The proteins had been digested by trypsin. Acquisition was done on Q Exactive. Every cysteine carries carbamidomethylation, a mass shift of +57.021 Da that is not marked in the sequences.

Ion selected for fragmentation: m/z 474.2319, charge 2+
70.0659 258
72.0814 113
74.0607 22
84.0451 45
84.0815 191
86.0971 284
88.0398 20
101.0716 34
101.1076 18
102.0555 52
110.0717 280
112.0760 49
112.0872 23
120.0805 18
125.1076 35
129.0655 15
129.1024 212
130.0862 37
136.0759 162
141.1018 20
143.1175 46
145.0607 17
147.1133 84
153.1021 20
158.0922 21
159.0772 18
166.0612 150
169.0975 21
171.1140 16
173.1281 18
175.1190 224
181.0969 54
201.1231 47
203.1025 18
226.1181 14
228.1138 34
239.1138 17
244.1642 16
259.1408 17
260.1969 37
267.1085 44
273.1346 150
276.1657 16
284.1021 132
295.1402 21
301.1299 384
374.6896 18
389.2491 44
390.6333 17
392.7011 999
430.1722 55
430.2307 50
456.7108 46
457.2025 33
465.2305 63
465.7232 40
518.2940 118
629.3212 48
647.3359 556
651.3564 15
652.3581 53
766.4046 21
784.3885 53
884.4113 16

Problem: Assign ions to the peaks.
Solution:
ion	m/z
y1	175.1190
y2	276.1657
y3	389.2491
y4	518.2940
y5	647.3359
y6	784.3885
y6²⁺	392.7011
b2	301.1299
b3	430.1722
y1-NH3	158.0922
y2-NH3	259.1408
y5-H2O	629.3212
a2	273.1346
p-H2O²⁺	465.2305
p-NH3²⁺	465.7232
int(HE-CO)	239.1138
int(HE)	267.1085
imm(T)	74.0607
imm(E-H2O)	84.0451
imm(L/I)	86.0971
imm(E)	102.0555
imm(H)	110.0717
imm(R-NH3)	112.0872
imm(Y)	136.0759

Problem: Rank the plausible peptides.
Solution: YHEELTR (confidence 99%)